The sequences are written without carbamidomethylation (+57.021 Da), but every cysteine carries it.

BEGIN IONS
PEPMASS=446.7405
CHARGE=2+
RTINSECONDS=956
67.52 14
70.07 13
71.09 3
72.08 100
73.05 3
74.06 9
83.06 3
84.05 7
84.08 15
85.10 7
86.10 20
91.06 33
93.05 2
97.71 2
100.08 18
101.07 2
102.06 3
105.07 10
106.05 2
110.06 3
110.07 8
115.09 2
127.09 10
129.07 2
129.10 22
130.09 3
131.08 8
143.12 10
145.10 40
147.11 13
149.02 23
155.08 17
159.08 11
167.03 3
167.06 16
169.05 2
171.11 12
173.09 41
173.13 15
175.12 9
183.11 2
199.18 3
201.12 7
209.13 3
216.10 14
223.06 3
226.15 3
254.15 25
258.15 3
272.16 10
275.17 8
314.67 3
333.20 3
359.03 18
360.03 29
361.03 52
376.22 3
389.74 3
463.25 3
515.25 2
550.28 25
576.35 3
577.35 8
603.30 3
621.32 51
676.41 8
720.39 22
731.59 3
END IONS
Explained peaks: 147.11 is y1, 275.17 is y2, 376.22 is y3, 463.25 is y4, 550.28 is y5, 621.32 is y6, 720.39 is y7, 173.09 is b2, 272.16 is b3, 129.10 is y1-H2O, 130.09 is y1-NH3, 258.15 is y2-NH3, 155.08 is b2-H2O, 254.15 is b3-H2O, 145.10 is a2, 131.08 is internal-AS-CO, 143.12 is internal-VA-CO, 159.08 is internal-AS, 171.11 is internal-VA, 173.13 is internal-TV-CO, 183.11 is internal-TV-H2O, 201.12 is internal-TV, 72.08 is V immonium, 74.06 is T immonium, 84.05 is Q-NH3 immonium, 84.08 is K-NH3 immonium, 101.07 is Q immonium
First choice: ATVASSTQK
Est. probability: 99%
Lower-ranked matches: none close
Elemental formula: C36H65N11O15 | Mass error: +0.3 ppm | Intensity explained: 56% | Bond coverage: 7 of 8 | Protein match: Septin-9 (SEPTIN9, Q9UHD8) | Position in protein: 54-62 | Neutral mass: 891.466 Da

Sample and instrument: The sample under study is from Homo sapiens. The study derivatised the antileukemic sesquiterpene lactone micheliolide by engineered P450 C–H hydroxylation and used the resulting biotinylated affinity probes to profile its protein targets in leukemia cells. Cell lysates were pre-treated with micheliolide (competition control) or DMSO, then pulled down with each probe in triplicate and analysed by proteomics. Recorded for this sample: strain: M9-ENL1; material: cell lysate; extract: neutravidin pull-down with biotinylated micheliolide probe. Peptides were produced with trypsin as the protease. Mass spectrometer: Q Exactive Plus. Fragmentation method: HCD.